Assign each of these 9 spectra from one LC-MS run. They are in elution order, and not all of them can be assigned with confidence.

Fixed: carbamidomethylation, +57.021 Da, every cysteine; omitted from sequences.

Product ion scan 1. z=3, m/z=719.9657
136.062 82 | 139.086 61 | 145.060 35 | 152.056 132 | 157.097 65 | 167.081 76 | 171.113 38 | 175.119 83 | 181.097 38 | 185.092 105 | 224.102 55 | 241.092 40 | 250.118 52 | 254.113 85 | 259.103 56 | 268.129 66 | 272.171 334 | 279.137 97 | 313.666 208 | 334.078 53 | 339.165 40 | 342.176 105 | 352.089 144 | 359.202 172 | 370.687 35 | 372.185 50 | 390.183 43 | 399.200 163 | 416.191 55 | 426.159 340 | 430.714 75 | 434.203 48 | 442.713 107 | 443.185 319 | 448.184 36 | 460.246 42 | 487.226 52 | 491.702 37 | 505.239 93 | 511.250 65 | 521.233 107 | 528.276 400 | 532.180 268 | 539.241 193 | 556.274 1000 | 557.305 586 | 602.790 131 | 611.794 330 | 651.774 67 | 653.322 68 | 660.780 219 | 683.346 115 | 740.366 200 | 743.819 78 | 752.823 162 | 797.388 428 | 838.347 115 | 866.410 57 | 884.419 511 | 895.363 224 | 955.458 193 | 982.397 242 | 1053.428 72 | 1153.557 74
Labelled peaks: nothing assigned
Proposed sequence: unidentified

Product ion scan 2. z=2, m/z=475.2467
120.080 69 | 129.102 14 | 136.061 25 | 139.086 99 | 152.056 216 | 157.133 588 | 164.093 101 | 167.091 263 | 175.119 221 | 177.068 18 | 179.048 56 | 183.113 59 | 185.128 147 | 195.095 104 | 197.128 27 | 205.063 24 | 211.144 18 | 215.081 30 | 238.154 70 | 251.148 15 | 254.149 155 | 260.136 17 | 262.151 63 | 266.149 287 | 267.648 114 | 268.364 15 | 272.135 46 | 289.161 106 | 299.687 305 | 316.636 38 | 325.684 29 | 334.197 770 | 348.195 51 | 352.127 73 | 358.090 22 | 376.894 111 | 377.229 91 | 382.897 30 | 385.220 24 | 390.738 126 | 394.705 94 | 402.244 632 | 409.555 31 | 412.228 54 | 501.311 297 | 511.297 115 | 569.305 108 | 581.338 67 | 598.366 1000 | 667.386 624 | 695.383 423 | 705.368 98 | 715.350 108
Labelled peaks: y1+ +R (175.119), y2+ +N (289.161), y3+ +L (402.244), y4+ +V (501.311), y5+ +P (598.366), y5++ (299.687), b2+ +AI (185.128), b3+ +S[Phospho] (352.127), y2-NH3+ (272.135), y3-NH3+ (385.220), y5-NH3+ (581.338), y6-H3PO4+ (667.386), y6-H3PO4++ (334.197), y7-H3PO4++ (390.738), b3-H3PO4+ (254.149), a2+ (157.133), int PV (197.128)
Proposed sequence: AIS[Phospho]PVLNR (confidence 99%)
Modifications: phosphorylation on S3; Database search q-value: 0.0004

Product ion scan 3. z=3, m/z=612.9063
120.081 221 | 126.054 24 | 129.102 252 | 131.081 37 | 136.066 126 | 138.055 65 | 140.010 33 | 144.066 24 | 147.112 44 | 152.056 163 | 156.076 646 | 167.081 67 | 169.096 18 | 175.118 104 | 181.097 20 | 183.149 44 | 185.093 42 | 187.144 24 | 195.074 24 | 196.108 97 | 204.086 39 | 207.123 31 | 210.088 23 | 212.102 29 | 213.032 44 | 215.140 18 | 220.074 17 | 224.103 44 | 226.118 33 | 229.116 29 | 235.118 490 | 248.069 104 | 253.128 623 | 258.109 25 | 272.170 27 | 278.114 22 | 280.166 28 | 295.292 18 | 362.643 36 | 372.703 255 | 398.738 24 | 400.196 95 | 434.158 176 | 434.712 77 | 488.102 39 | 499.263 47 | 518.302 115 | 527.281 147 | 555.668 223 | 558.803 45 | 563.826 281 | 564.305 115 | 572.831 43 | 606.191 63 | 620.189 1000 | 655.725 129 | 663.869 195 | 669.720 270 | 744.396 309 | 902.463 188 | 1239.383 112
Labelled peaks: y1+ +H (156.076), y2+ +P (253.128), y3+ +F (400.196), y4+ +V (499.263), b2+ +SC (248.069), b7++ (434.158), b8++ +Y[Phospho] (555.668), b9+ +E (1239.383), b9++ (620.189), b10++ +V (669.720), y2-H2O+ (235.118), a2+ (220.074), int EV (229.116), int DY[Phospho]E (488.102), immonium F (120.081)
Proposed sequence: SCTHEHDY[Phospho]EVVFPH (confidence 95%)
Modifications: phosphorylation on Y8; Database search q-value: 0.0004

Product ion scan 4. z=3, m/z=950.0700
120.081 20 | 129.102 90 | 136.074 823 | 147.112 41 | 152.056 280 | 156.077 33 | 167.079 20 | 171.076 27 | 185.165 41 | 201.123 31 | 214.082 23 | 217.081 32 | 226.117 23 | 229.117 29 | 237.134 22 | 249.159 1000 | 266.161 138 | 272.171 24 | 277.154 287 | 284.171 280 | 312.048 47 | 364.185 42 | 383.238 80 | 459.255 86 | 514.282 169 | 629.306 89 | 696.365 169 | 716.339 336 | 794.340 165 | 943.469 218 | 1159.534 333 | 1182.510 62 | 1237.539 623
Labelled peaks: y1+ +K (147.112), y2+ +H (284.171), y3+ +V (383.238), y4+ +M (514.282), y5+ +D (629.306), y6+ +S (716.339), y8+ +NL (943.469), y10+ +SE (1159.534), b2+ +YI (277.154), b3+ +S (364.185), y1-H2O+ (129.102), y2-H2O+ (266.161), y23-H3PO4++ (1237.539), a2+ (249.159), int IS (201.123), int ES (217.081), int DL (229.117), int VH (237.134), immonium Y (136.074)
Proposed sequence: YISSGNS[Phospho]DNGKEDLESENLSDMVHK (confidence 45%); alternatively YISS[Phospho]GNSDNGKEDLESENLSDMVHK (confidence 40%)
Localization is not certain.

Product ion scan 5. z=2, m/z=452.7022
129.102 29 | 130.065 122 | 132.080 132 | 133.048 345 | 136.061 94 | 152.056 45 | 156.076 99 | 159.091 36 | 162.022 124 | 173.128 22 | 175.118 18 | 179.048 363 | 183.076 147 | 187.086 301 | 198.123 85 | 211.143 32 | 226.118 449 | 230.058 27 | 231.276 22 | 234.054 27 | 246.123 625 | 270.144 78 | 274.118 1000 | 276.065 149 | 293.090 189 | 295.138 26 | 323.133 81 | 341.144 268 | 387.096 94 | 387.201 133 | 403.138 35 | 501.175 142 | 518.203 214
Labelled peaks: y1+ +C (179.048), y2+ +N (293.090), y4+ +PQ (518.203), b2+ +SW (274.118), b3+ +L (387.201), y2-NH3+ (276.065), y3-H2O+ (403.138), y4-NH3+ (501.175), a2+ (246.123), int PQ-CO (198.123), int LP (211.143), int PQ (226.118), immonium W (159.091)
Proposed sequence: SWLPQNC (confidence 90%)
Modifications: only the fixed ones; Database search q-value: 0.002

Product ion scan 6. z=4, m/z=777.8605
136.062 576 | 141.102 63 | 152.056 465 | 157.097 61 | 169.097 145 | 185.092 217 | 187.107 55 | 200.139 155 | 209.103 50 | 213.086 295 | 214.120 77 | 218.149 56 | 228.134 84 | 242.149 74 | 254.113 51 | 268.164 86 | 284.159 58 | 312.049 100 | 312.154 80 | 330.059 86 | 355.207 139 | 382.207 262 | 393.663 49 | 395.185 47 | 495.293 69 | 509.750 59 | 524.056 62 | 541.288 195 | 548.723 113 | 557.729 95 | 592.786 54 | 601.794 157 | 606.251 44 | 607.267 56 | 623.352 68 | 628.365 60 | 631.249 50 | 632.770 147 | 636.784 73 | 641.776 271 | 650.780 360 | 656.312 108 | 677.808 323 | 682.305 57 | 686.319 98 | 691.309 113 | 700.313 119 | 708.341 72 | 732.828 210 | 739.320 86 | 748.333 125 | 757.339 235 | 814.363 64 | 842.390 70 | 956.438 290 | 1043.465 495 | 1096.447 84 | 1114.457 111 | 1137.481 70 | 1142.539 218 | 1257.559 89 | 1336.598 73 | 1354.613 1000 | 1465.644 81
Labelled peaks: y2+ +AK (218.149), y3+ +H (355.207), y4+ +W (541.288), y5+ +D (656.312), y6+ +W (842.390), y8+ +GG (956.438), y9+ +S (1043.465), y10+ +V (1142.539), y11+ +D (1257.559), y12+ +P (1354.613), y12++ (677.808), b2+ +SP (185.092), b7++ (393.663), b13++ (650.780), b14++ +V (700.313), b15++ +N (757.339), y2-H2O+ (200.139), y12-H2O+ (1336.598), y13-NH3+ (1465.644), y13-H2O++ (732.828), b3-H3PO4+ (254.113), b6-H2O+ (631.249), b11-H2O+ (1114.457), b11-H2O++ (557.729), b12-H2O++ (606.251), b13-H3PO4++ (601.794), b13-H2O++ (641.776), b14-H2O++ (691.309), b15-H3PO4++ (708.341), b15-H2O++ (748.333), a2+ (157.097), int PA-CO (141.102), int PA (169.097), int VS (187.107), int HA (209.103), int PD (213.086), int VN (214.120), int NI (228.134), int IQ (242.149), int PAV (268.164), int PDV (312.154), int PAVN (382.207), int PAVNI (495.293), int PAVNIQ (623.352)
Proposed sequence: SPS[Phospho]PTVHASSTPAVNIQPDVSGGWDWHAK (confidence 85%)
Modifications: phosphorylation on S3

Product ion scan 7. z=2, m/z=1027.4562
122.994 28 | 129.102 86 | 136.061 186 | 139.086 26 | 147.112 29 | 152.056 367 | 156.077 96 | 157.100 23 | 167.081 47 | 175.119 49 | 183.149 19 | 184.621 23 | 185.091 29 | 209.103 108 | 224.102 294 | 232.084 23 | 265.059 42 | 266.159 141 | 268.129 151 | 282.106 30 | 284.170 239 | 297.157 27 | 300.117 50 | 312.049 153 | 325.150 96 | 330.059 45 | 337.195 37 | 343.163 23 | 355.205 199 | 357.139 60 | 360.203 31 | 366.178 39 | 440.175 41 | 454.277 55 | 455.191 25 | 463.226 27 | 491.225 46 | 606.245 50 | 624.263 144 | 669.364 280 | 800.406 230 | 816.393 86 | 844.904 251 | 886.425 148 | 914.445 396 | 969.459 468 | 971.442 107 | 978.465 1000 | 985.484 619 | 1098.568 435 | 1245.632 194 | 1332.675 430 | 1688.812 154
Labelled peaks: y1+ +K (147.112), y2+ +H (284.170), y3+ +A (355.205), y4+ +V (454.277), y7+ +GGT (669.364), y8+ +M (800.406), y9+ +N (914.445), y10+ +A (985.484), y11+ +L (1098.568), y12+ +F (1245.632), y13+ +S (1332.675), b2+ +SP (185.091), b4+ +TG (343.163), y1-H2O+ (129.102), y2-H2O+ (266.159), y3-H2O+ (337.195), y18-H3PO4++ (886.425), b2-H2O+ (167.081), b3-H2O+ (268.129), b4-H2O+ (325.150), b7-H3PO4+ (624.263), b10-H3PO4+ (971.442), a2+ (157.100), precursor-H3PO4++ (978.465), int AH (209.103), int PS[Phospho] (265.059)
Proposed sequence: SPTGPS[Phospho]N[Deamidated]SFLANMGGTVAHK (confidence 90%)
Modifications: phosphorylation on S6 and deamidation on N7

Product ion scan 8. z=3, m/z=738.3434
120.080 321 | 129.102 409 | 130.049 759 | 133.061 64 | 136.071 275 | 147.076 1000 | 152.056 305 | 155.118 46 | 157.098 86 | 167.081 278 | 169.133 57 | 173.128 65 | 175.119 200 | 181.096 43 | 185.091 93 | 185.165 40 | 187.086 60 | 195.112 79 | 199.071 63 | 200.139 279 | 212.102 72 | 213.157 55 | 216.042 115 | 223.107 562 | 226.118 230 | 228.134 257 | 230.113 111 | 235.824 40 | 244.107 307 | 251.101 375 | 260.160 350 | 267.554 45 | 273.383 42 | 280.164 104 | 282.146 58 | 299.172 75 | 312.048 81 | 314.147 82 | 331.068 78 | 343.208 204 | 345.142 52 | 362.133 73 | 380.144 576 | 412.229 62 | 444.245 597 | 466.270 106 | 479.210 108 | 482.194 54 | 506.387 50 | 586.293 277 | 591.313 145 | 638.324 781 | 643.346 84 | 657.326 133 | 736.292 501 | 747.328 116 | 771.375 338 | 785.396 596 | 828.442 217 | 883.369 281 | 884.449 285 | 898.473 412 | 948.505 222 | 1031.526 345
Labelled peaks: y1+ +Q (147.076), y2+ +L (260.160), y4+ +PS (444.245), y5+ +F (591.313), b4++ (228.134), b9+ (948.505), y1-NH3+ (130.049), int DTQ (345.142), immonium F (120.080), immonium Y(ph) (216.042)
Proposed sequence: KTPQGPPEIY[Phospho]SDTQFPSLQ (confidence 50%); alternatively KTPQGPPEIYS[Phospho]DTQFPSLQ (confidence 25%); alternatively KTPQGPPEIYSDT[Phospho]QFPSLQ (confidence 10%)
Localization is not certain.

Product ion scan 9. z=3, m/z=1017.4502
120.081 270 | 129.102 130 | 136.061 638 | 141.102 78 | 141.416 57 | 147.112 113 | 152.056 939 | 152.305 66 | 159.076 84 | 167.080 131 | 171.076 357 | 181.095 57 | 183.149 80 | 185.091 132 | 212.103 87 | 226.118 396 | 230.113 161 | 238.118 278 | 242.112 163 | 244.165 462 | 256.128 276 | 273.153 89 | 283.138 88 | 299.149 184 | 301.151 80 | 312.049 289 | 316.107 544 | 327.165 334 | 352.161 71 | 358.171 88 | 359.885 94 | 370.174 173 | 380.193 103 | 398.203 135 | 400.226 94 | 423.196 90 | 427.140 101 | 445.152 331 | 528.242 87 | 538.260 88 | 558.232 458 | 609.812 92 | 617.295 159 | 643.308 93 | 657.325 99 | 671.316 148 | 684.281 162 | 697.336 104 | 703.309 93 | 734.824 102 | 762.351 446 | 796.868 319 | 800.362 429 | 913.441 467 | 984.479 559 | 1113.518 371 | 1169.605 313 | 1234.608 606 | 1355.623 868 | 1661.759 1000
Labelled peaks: y2+ +HC (316.107), y3+ +E (445.152), y4+ +L (558.232), y5+ +L (671.316), y6+ +E (800.362), y7+ +L (913.441), y8+ +A (984.479), y9+ +E (1113.518), y13+ (1355.623), y3-H2O+ (427.140), y16-H3PO4++ (796.868), b2-H2O+ (171.076), b3-H2O+ (242.112), int SAA-H2O (212.103), int PAG (226.118), int SAA (230.113), int APS-H2O (238.118), int APS (256.128), int PAGG (283.138), int SAAA (301.151), int APSA (327.165), int LEH (380.193), int PSAAA (398.203)
Proposed sequence: STAPSAAASASASAAASS[Phospho]PAGGGAEALELLEHC (confidence 40%); alternatively S[Phospho]TAPSAAASASASAAASSPAGGGAEALELLEHC (confidence 15%); alternatively STAPSAAAS[Phospho]ASASAAASSPAGGGAEALELLEHC (confidence 10%); alternatively STAPSAAASAS[Phospho]ASAAASSPAGGGAEALELLEHC (confidence 5%)
Localization is not certain.

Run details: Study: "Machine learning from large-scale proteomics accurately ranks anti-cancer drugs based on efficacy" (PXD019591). The sample under study is from Homo sapiens. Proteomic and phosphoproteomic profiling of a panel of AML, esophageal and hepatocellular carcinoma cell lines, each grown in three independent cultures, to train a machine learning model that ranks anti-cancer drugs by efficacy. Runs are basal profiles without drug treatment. Conditions of this sample: material: cancer cell line. Digestion protease: trypsin. Spectrometer: Q Exactive Plus.